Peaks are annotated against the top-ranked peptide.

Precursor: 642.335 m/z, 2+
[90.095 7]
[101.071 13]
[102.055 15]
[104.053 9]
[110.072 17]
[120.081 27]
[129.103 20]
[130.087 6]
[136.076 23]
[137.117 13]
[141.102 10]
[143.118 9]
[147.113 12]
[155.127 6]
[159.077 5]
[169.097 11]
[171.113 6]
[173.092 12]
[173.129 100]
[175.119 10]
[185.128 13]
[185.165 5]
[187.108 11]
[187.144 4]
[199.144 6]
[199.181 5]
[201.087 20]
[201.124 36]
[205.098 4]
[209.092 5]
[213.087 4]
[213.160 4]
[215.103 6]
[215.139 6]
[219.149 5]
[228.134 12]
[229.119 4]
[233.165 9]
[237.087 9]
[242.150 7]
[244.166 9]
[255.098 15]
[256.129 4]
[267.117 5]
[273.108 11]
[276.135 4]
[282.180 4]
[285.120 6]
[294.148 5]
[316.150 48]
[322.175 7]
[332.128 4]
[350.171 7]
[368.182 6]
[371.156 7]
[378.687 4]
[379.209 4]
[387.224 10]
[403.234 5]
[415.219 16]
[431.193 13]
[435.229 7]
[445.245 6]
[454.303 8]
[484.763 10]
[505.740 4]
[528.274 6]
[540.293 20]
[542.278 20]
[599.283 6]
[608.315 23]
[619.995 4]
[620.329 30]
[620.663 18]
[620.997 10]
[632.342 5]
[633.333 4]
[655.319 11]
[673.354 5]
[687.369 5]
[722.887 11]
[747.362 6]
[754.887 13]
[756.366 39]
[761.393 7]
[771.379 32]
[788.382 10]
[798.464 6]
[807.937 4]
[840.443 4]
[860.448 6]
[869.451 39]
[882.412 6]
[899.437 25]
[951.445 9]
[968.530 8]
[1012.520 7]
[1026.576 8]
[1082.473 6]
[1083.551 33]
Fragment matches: imm. H = 110.072, imm. F = 120.081, a2 = 173.129, y1 = 185.128, b2 = 201.124, b3 = 316.150, y6²⁺ = 378.687, a4 = 387.224, y3 = 403.234, b4 = 415.219, y7²⁺ = 435.229, y8²⁺ = 484.763, y4 = 540.293, y9²⁺ = 542.278, parent-H2O²⁺ = 633.333, y5 = 655.319, y6 = 756.366, y7 = 869.451, y9 = 1083.551
Suggested sequence: SIDVLTDHFAR(+10)
Confidence: confident, 99%
Modified residues: a heavy SILAC label on R11; Chemical formula: C50[13C]6H88N12[15N]4O18; Matched intensity: 39%; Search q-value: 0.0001; From protein: LD29542p (Rbsn-5, Q9VLS5); Residues: 34-44; Taxon: Drosophila melanogaster; Precursor neutral mass: 1282.655 Da; Order not shown by the fragments: S1-I2, F9-A10

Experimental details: Species: Drosophila melanogaster. The sample: strain: S2R+; material: cells; silac mix: Hakai knockdown (heavy) vs lacZ control knockdown (light), forward. Protein digestion was performed with trypsin. Acquisition: HCD on Q Exactive Plus.